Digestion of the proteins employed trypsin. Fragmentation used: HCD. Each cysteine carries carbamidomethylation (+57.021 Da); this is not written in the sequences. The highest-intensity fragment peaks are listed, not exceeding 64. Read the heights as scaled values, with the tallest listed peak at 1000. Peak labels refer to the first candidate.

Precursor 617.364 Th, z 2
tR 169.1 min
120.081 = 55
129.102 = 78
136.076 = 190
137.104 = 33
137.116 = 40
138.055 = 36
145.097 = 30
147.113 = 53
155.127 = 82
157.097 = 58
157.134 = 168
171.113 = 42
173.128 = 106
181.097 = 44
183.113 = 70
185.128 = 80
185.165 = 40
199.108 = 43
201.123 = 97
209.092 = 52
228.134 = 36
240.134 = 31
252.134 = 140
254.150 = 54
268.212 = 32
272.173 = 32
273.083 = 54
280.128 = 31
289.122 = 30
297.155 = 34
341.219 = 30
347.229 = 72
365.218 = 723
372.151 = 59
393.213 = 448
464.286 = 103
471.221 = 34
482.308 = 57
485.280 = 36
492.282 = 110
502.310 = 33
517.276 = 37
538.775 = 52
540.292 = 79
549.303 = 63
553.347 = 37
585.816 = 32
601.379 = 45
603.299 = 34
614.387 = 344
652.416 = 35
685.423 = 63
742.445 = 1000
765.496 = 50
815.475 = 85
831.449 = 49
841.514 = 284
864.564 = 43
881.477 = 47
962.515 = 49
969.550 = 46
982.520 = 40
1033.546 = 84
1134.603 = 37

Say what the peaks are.
147.11 -> y1; 347.23 -> y3; 614.39 -> y6; 685.42 -> y7; 742.45 -> y8; 841.51 -> y9; 209.09 -> b2; 280.13 -> b3; 393.21 -> b4; 492.28 -> b5; 549.30 -> b6; 129.10 -> y1-H2O; 181.10 -> a2; 252.13 -> a3; 365.22 -> a4; 464.29 -> a5; 157.10 -> internal VG; 157.13 -> internal AL-CO; 171.11 -> internal GL; 173.13 -> internal LS-CO; 183.11 -> internal LS-H2O; 185.13 -> internal AL; 201.12 -> internal LS; 228.13 -> internal VGA; 341.22 -> internal ALVG

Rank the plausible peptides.
[Gln->pyro-Glu]-QPALVGAPGLSIK
P(correct): 99%

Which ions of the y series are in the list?
y1, y3, y6, y7, y8 and y9.

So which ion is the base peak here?
The peak at m/z 742.445 comes from y8, that is, the last 8 residues (GAPGLSIK), charge 1+.

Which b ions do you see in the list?
b2, b3, b4, b5 and b6.